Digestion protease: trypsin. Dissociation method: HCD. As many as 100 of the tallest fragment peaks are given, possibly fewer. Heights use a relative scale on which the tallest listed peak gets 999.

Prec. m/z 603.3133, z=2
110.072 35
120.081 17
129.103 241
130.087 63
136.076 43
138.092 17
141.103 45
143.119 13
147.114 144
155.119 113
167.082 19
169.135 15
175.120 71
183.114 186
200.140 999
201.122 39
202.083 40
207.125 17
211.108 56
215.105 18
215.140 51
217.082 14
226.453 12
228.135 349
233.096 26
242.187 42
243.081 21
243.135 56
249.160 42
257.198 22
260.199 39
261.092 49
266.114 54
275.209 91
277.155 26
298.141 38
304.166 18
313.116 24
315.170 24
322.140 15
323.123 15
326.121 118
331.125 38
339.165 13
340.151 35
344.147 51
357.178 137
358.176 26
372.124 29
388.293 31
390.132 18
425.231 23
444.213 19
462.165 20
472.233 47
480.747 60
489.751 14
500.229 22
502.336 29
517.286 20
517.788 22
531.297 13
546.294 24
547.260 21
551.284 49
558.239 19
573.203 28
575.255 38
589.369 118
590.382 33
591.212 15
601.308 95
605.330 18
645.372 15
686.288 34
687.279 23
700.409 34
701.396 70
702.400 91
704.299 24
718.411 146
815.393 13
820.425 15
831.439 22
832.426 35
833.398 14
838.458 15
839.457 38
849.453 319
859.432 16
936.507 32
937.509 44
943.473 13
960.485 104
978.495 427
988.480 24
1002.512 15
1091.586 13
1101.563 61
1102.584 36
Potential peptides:
1. NLEMESNLKK	0.99
Elemental formula: C50H88N14O18S
Bond coverage: 9 of 9
Precursor neutral mass: 1204.612 Da
Interpreted peaks: 200.14 a2; 978.50 y8; 228.14 b2; 849.45 y7; 129.10 y1-H2O; 718.41 y6; 147.11 y1; 357.18 b3; 589.37 y5; 960.49 y8-H2O; 275.21 y2; 130.09 y1-NH3; 480.75 y8-H2O^2; 243.14 internal LE; 211.11 b2-NH3; 215.14 internal LE-CO; 261.09 internal EM; 242.19 internal LK; 202.08 internal SN; 331.13 internal ESN; 340.15 b3-NH3; 832.43 y7-NH3; 686.29 b6-H2O; 388.29 y3; 372.12 internal EME-H2O; 502.34 y4; 233.10 internal EM-CO; 313.12 internal ESN-H2O; 546.29 y9^2; 315.17 internal SNL; 704.30 b6; 425.23 y7^2; 831.44 y7-H2O; 257.20 y2-H2O; 243.08 internal EM-H2O; 462.17 internal MESN; 444.21 internal ESNL; 390.13 internal EME; 489.75 y8^2; 217.08 internal ES; 1091.59 y9; 339.17 b3-H2O